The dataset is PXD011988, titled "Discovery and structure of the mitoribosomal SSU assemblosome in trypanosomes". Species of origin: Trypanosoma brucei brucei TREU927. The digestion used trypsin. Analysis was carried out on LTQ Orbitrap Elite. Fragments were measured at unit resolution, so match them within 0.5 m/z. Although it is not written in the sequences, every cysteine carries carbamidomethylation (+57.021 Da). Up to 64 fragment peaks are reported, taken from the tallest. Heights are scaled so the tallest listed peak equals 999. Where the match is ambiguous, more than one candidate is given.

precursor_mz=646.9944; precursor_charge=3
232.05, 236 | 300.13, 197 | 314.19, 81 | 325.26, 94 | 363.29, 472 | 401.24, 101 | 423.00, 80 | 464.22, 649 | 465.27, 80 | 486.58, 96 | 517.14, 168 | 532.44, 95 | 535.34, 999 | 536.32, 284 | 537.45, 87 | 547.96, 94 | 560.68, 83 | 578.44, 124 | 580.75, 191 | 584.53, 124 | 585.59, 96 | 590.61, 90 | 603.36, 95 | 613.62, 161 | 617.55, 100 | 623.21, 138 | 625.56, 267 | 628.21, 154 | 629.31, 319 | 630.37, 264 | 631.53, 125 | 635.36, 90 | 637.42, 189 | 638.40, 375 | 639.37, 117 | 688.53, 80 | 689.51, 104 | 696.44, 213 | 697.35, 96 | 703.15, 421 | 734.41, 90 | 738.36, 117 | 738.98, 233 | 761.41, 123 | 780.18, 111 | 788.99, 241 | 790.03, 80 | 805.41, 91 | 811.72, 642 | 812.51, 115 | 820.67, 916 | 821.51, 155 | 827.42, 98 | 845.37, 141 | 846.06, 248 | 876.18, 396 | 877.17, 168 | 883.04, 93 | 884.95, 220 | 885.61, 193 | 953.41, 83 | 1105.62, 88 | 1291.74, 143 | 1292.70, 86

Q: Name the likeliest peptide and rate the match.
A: GIEPDALMYTSLIATMGR (near certain)

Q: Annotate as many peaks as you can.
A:
  232.05 y2
  300.13 b3
  363.29 y3
  464.22 y4
  465.27 y4 13C
  535.34 y5
  536.32 y5 13C
  637.42 b12-H2O++
  696.44 b7
  697.35 b7 13C
  703.15 b13++
  738.36 b14++
  761.41 y7
  788.99 b15++
  820.67 y15++
  827.42 b8
  876.18 y16-H2O++
  883.04 b17++
  884.95 y16++
  1291.74 b12
  1292.70 b12 13C